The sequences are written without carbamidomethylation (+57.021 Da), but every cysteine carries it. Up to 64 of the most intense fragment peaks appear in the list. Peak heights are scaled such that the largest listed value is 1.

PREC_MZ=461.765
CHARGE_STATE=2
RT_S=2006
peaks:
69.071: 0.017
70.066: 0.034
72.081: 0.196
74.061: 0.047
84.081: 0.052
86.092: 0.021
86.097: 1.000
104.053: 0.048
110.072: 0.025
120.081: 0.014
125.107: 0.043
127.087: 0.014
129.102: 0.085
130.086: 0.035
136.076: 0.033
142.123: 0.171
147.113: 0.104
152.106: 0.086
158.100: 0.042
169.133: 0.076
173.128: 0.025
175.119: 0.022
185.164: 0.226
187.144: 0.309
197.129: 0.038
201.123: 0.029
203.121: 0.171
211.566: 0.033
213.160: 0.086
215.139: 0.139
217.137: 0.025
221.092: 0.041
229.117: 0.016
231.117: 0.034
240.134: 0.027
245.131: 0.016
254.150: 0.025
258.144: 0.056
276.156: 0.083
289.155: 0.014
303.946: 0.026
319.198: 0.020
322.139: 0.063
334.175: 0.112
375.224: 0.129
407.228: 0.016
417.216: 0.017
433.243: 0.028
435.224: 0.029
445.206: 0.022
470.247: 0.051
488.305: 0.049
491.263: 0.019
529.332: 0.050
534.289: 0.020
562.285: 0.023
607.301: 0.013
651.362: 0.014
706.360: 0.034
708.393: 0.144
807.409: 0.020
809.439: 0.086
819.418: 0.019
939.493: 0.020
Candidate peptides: {"LTGYIVEK": "doubtful, 35%", "ITGYLVEK": "doubtful, 30%", "ITGYIVEK": "doubtful, 30%"}
The I/L forms fit the peaks equally well.
Observed mass: 921.515 Da
Peak annotations, taking the likeliest candidate: 72.081 is imm(V) | 74.061 is imm(T) | 84.081 is imm(K-NH3) | 86.097 is imm(L/I) | 129.102 is y1-H2O | 130.086 is y1-NH3 | 136.076 is imm(Y) | 147.113 is y1 | 185.164 is int IV-CO | 187.144 is a2 | 197.129 is b2-H2O | 201.123 is int VE-CO | 213.160 is int IV | 215.139 is b2 | 221.092 is int GY | 229.117 is int VE | 254.150 is b3-H2O | 258.144 is y2-H2O | 276.156 is y2 | 322.139 is int TGY | 334.175 is int GYI | 375.224 is y3 | 407.228 is a4 | 417.216 is b4-H2O | 433.243 is int GYIV | 435.224 is b4 | 488.305 is y4 | 708.393 is y6 | 809.439 is y7

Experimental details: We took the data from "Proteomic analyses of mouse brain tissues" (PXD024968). Taxon: Mus musculus. For digestion, trypsin was used. Acquired on Q Exactive HF with HCD.